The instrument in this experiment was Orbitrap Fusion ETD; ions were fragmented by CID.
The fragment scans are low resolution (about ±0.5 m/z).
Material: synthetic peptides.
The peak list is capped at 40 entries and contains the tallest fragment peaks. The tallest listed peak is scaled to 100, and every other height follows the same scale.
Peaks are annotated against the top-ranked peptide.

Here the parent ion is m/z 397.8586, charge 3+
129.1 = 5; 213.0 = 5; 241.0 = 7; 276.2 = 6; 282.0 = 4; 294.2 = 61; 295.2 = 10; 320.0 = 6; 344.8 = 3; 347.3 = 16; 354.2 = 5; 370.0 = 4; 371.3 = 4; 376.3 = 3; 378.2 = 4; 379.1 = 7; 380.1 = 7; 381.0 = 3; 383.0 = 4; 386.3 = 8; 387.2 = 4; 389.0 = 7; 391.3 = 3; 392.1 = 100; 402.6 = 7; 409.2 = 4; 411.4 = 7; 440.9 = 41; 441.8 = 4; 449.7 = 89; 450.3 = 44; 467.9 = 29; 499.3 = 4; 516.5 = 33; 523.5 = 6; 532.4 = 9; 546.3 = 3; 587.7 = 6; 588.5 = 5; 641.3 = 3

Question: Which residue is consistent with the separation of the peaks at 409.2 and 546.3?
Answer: That is a gap of 137.1, so it matches histidine (H) (residue mass 137.1).

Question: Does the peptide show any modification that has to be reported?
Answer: Yes. To report: carbamidomethylation on C1.

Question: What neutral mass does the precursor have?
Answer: 1190.554 Da; that is (m/z − 1.00728) times 3.

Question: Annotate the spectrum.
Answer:
449.7  b_7++
294.2  y_2+
440.9  b_7-H2O++
516.5  y_8++
467.9  y_7++
347.3  y_5++
411.4  y_6++
409.2  y_3+
499.3  b_4+
546.3  y_4+

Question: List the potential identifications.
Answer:
1. C(cam)PLQFHDFK	99%

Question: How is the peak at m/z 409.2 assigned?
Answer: m/z 409.2: y_3+, the last 3 residues (DFK), charge 1+.